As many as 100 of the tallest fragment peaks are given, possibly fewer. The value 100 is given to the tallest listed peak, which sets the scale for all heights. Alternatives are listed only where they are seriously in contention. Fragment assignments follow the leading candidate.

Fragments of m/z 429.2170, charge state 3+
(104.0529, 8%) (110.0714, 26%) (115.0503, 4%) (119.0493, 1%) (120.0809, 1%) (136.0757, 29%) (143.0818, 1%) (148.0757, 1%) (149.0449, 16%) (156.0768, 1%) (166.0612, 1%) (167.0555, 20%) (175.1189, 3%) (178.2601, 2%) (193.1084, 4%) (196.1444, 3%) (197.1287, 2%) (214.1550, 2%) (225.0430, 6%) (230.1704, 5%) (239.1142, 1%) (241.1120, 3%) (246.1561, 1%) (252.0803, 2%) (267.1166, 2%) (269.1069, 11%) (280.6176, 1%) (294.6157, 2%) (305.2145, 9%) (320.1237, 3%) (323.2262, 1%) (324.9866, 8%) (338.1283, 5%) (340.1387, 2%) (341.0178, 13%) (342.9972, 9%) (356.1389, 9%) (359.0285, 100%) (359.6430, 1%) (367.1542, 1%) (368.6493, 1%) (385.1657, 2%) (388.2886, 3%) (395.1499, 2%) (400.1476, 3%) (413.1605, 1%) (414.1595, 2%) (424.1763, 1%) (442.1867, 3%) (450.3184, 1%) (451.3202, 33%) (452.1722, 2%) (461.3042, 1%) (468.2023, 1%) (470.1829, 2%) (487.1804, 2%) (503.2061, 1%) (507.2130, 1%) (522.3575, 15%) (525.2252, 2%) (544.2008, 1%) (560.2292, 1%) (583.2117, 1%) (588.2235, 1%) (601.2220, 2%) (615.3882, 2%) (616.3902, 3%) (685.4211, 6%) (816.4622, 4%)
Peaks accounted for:
451.3202	y1
136.0757	immonium Y
110.0714	immonium H
522.3575	y2
356.1389	int(SMH)
305.2145	cleaved tag
104.0529	immonium M
685.4211	y3
338.1283	int(SMH-H2O)
115.0503	b2
816.4622	y4
442.1867	a5
400.1476	int(MHM)
470.1829	b5
452.1722	b5-H2O
487.1804	int(SMHM)
601.2220	b6
413.1605	int(GSMH)
583.2117	b6-H2O
503.2061	int(HMYA)
Candidates, best first:
- GGSMHMYAK[TMTpro]	0.99
Modifications: a TMTpro tag on K9; Elemental formula: C49[13C]7H89N13[15N]2O15S2; Precursor error: +0.9 ppm; Explained intensity: 39%; Cleavages seen: 5 of 8; Organism: Mus musculus; Measured neutral mass: 1284.629 Da

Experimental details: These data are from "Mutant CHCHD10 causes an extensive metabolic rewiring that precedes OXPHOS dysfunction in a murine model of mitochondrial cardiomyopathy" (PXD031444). The sample was sourced from Mus musculus. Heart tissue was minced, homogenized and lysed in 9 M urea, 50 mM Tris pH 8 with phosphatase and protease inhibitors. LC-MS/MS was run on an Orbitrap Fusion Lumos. Sample conditions: material: heart. Protease: trypsin. The fragmentation method was HCD, and the measurements were made on Orbitrap Fusion Lumos.